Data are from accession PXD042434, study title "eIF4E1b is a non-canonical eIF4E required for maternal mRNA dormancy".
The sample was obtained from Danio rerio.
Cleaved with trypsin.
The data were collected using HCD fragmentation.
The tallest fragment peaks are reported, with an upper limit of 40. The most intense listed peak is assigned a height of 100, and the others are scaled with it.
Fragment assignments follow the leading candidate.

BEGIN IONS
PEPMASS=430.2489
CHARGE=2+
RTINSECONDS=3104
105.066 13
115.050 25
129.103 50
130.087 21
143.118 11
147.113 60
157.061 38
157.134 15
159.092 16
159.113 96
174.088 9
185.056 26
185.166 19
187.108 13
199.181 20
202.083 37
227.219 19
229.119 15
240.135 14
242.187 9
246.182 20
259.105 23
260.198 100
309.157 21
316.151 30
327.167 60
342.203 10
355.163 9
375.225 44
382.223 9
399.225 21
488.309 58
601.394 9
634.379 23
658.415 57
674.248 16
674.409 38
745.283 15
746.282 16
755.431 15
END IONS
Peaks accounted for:
* 147.11 = y1
* 260.20 = y2
* 375.23 = y3
* 488.31 = y4
* 601.39 = y5
* 658.42 = y6
* 202.08 = b2
* 259.11 = b3
* 129.10 = y1-H2O
* 130.09 = y1-NH3
* 242.19 = y2-H2O
* 755.43 = y7-NH3
* 185.06 = b2-NH3
* 355.16 = b4-NH3
* 174.09 = a2
* 229.12 = internal ID
* 342.20 = internal LID
* 399.23 = internal GLID
Matches:
* SNGLIDLK: 0.99
PTMs: none; Calculated monoisotopic mass: 858.4811 Da; Error: +2.5 ppm; Share of listed intensity explained: 51%; Bond coverage: 6 of 7; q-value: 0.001; Source protein: Cysteine desulfurase (nfs1, Q1LYQ9); Residues: 174-181; Taxon: Danio rerio; Order not fixed by the main ion series: S1-N2